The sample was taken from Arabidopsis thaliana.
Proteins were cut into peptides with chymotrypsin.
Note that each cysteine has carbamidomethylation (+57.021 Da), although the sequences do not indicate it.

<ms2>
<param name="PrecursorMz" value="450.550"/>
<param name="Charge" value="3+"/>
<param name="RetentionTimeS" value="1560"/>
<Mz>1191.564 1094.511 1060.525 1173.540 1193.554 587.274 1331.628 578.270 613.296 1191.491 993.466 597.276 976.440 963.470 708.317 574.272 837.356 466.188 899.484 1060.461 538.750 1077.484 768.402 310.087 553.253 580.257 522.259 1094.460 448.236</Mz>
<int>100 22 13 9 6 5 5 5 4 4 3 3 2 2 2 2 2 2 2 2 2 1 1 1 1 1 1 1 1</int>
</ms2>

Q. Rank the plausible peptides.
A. GTPTREEIRCM
Est. probability: 0.99

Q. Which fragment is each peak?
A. 1191.56 [y9+] | 1094.51 [y8+] | 1173.54 [y9-H2O+] | 587.27 [y9-H2O++] | 613.30 [internal PTREE] | 993.47 [y7+] | 976.44 [y7-NH3+] | 708.32 [y5+] | 837.36 [y6+] | 466.19 [y3+] | 538.75 [y8-H2O++] | 1077.48 [y8-NH3+] | 310.09 [y2+]

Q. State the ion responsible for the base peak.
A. m/z 1191.564: y9+, the last 9 residues (PTREEIRCM), charge 1+.

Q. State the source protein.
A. Shaggy-related protein kinase zeta (ASK6, Q39010), residues 290 to 300 (other genes whose proteins hold it: 8).

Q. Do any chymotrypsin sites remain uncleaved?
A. None.